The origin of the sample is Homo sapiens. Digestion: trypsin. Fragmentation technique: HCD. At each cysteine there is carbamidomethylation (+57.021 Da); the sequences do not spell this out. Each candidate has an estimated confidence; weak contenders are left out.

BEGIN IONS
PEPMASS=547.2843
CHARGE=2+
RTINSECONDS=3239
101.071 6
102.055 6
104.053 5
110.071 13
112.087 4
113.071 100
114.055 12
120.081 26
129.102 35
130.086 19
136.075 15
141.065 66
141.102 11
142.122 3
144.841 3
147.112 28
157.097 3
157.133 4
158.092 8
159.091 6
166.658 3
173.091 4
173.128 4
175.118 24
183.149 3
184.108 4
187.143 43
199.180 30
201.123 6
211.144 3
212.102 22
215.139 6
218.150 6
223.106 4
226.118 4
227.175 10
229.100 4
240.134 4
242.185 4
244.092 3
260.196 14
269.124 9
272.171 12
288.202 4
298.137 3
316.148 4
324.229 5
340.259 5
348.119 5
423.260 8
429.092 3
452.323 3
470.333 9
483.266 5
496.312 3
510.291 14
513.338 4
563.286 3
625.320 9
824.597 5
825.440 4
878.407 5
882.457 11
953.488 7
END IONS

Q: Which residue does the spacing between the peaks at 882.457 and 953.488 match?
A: They sit 71.031 apart, and that matches alanine (A) (residue mass 71.037).

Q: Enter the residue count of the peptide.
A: Residues: 10.

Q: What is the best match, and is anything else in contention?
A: (+43.01)-PAGSIDSYLK (99%)

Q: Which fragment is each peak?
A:
  113.071 a1
  129.102 y1-H2O
  130.086 y1-NH3
  136.075 imm Y
  141.065 b1
  147.112 y1
  173.128 int. SI-CO
  184.108 a2
  201.123 int. SI
  212.102 b2
  242.185 y2-H2O
  260.196 y2
  269.124 b3
  298.137 int. SID-H2O
  316.148 int. SID
  423.260 y3
  510.291 y4
  625.320 y5
  825.440 y7
  882.457 y8
  953.488 y9